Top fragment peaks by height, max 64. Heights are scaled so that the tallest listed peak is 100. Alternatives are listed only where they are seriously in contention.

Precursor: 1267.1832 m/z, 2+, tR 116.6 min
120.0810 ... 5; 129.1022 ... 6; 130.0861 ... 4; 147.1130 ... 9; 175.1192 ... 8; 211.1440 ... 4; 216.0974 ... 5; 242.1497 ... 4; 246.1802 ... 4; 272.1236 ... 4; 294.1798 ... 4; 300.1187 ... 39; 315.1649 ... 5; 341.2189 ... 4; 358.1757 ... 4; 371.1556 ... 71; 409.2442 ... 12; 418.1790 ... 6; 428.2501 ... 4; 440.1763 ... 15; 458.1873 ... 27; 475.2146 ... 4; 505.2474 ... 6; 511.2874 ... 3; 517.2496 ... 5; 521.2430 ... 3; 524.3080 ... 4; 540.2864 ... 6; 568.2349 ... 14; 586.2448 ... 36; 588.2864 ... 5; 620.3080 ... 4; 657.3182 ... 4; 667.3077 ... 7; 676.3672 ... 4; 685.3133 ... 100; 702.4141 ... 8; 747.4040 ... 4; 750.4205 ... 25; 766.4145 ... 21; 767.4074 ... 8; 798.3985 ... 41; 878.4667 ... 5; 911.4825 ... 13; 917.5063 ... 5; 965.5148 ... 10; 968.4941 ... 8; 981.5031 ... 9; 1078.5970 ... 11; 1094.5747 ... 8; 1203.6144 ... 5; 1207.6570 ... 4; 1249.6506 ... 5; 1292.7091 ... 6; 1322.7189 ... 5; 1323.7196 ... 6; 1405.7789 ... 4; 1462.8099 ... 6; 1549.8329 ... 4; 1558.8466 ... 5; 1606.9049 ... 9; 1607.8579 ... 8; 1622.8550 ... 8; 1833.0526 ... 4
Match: [Acetyl]-ADAASQVLLGSGLTILSQPLM[Oxidation]YVK (secure)
Modified residues: acetylation on the N-terminus and oxidation on M21 | Molecular formula: C113H189N27O36S | Monoisotopic mass: 2532.3509 Da | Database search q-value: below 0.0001 | Species: Homo sapiens | Observed mass: 2532.352 Da | Order not fixed by the main ion series: A1-A3, S11-T14, S17-Q18, P19-M21
Fragment ions: 147.1130: y1 +K, 246.1802: y2 +V, 409.2442: y3 +Y, 766.4145: y6 +PLM[Oxidation], 981.5031: y8 +SQ, 1094.5747: y9 +L, 1207.6570: y10 +I, 300.1187: b3 +[Acetyl]-ADA, 371.1556: b4 +A, 458.1873: b5 +S, 586.2448: b6 +Q, 685.3133: b7 +V, 798.3985: b8 +L, 911.4825: b9 +L, 968.4941: b10 +G, 129.1022: y1-H2O, 130.0861: y1-NH3, 702.4141: y6-CH4SO, 917.5063: y8-CH4SO, 440.1763: b5-H2O, 568.2349: b6-H2O, 667.3077: b7-H2O, 272.1236: a3, 657.3182: a7, 211.1440: internal PL, 216.0974: internal SQ, 315.1649: internal SQV, 341.2189: internal QVL, 358.1757: internal PLM[Oxidation], 428.2501: internal SQVL, 521.2430: internal PLM[Oxidation]Y, 620.3080: internal PLM[Oxidation]YV

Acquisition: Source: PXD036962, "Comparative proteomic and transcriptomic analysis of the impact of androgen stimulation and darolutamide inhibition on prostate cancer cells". Species sampled: Homo sapiens. Conditions of this sample: strain: VCaP; material: prostate cancer cell line. The peptides result from digestion with trypsin. Peptides were fragmented with HCD and the spectra were recorded on Q Exactive Plus.